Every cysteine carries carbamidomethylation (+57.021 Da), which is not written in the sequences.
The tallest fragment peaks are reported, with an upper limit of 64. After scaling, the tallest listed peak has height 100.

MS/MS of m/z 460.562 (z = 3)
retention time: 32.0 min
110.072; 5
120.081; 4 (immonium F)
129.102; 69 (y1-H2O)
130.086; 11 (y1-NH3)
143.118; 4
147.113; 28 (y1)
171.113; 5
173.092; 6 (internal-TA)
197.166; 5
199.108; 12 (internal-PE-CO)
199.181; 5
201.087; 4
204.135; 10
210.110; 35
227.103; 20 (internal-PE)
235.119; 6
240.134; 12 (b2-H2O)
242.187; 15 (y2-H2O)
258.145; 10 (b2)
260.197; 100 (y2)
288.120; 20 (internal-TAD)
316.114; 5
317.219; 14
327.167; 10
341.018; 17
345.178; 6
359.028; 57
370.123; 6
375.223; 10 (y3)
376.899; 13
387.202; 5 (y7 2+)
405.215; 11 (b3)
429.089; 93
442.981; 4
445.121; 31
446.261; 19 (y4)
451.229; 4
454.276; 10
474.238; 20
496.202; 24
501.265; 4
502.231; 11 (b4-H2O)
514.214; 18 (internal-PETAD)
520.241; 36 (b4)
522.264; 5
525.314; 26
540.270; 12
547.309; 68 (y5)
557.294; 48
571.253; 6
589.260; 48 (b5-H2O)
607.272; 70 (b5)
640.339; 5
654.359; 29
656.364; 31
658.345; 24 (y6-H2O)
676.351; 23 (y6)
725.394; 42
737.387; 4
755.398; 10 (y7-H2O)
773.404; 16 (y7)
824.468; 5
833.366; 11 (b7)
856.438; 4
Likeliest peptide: KEFDSPETADLK, 99%
Modified residues: none; Chemical formula: C60H94N14O23; Theoretical neutral mass: 1378.6616 Da; Share of listed intensity explained: 53%; Species: Homo sapiens

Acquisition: The sample comes from Homo sapiens. Peptides were produced with trypsin as the protease. MS2 fragmentation method: HCD.